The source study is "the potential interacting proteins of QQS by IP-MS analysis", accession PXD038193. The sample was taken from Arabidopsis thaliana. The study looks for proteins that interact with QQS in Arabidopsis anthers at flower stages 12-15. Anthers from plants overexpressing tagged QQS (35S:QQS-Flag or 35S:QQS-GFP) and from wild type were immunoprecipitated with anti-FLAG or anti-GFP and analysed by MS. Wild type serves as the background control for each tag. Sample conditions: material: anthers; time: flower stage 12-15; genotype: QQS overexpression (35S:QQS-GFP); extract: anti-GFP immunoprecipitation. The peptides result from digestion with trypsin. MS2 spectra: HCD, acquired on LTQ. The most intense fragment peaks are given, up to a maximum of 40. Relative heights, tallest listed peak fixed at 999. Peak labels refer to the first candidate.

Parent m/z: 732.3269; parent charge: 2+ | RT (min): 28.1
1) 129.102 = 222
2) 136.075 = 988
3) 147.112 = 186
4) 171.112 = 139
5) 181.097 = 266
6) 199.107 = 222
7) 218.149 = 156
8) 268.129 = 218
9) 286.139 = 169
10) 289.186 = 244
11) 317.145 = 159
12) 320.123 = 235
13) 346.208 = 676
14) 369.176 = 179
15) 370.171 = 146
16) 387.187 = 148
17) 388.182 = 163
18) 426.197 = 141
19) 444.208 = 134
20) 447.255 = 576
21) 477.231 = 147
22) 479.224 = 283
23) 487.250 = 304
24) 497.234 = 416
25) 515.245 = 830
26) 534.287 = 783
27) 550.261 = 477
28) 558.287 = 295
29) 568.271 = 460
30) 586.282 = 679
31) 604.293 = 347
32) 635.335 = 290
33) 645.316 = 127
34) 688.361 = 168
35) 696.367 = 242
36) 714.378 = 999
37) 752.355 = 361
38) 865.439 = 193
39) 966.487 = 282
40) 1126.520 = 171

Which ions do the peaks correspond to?
- y1-H2O, 129.102
- immonium Y, 136.075
- y1, 147.112
- b3-H2O, 320.123
- y4, 477.231
- y6, 752.355
- y7, 865.439
- y8, 966.487
- y9, 1126.520

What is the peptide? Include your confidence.
SSYC(+57.02)TLFQNSEK (confidence 99%)

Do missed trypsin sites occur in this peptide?
None.

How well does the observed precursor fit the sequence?
Using the theoretical m/z of 732.3272, one obtains an error of -0.4 ppm.

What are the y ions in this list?
y1, y4, y6, y7, y8 and y9.